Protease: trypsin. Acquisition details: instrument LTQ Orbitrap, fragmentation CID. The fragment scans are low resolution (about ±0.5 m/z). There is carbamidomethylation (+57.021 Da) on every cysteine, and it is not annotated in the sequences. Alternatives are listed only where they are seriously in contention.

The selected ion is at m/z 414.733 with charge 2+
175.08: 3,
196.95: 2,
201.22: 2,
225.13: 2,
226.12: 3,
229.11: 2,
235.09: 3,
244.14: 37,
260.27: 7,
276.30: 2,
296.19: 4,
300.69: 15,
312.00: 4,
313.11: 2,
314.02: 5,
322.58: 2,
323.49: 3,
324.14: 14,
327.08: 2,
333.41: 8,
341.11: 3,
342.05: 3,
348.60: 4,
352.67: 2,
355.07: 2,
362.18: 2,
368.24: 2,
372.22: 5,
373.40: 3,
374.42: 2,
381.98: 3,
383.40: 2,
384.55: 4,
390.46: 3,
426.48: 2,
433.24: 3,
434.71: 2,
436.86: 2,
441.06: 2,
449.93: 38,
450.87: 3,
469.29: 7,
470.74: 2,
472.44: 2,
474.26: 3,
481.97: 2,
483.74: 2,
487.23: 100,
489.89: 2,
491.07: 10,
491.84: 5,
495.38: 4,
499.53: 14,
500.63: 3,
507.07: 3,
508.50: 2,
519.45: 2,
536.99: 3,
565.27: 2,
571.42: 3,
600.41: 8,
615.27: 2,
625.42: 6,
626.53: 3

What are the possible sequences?
EVLPSQR
Confidence in the match: fairly confident, 90%
Runners-up: none in contention

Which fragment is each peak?
487.23 (y4), 244.14 (y4++), 300.69 (y5++), 324.14 (b3-H2O), 600.41 (y5), 469.29 (y4-H2O), 175.08 (y1), 201.22 (a2), 229.11 (b2)

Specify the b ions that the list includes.
b2.

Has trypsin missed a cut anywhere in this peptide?
Zero missed sites.

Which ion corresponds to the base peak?
The ion observed at m/z 487.23 is y4. It represents the last 4 residues (PSQR), charge 1+.

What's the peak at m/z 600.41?
The peak at m/z 600.41 is y5: the last 5 residues (LPSQR), charge 1+.